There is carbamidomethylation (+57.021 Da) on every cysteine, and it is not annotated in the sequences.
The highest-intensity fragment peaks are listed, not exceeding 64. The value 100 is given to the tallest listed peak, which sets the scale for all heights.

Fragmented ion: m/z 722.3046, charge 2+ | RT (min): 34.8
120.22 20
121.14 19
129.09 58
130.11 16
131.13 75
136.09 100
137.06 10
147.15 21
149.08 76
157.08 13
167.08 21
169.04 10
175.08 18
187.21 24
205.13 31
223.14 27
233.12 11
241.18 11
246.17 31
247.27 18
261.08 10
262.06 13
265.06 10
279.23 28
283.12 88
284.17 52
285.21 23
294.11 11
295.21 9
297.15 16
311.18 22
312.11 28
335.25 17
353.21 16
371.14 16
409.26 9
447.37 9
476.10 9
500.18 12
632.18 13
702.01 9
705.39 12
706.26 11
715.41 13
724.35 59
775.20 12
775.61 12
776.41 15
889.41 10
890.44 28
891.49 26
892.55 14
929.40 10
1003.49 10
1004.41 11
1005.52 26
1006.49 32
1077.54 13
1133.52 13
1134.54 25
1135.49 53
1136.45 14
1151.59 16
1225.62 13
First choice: FYEDN[+0.9840]GQLDDAR
Assignment confidence: 60%
Not ruled out: FYEDNGQ[+0.9840]LDDAR (confidence 35%)
The doubt is over which residue is modified.
Protein match: Pre-mRNA-splicing factor SYF1 (Xab2, Q9DCD2)
Position in protein: 404-415
Species: Mus musculus
Interpreted peaks (best match):
m/z 136.09: Y immonium
m/z 157.08: y1-H2O
m/z 175.08: y1
m/z 246.17: y2
m/z 283.12: a2
m/z 311.18: b2
m/z 476.10: y4
m/z 889.41: y8
m/z 1004.41: y9
m/z 1133.52: y10

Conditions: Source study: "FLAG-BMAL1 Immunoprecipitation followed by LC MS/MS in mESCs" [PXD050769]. Sample origin: Mus musculus. Recorded for this sample: strain: embryonic stem cells; material: nuclear extract; genotype: FLAG-BMAL1 expressing; treatment: anti-FLAG immunoprecipitation; extract: anti-FLAG pull-down, on-bead tryptic digest. Proteins were subjected to digestion with trypsin. Setup: LTQ Orbitrap, HCD. Fragment m/z values are accurate only to about 0.5.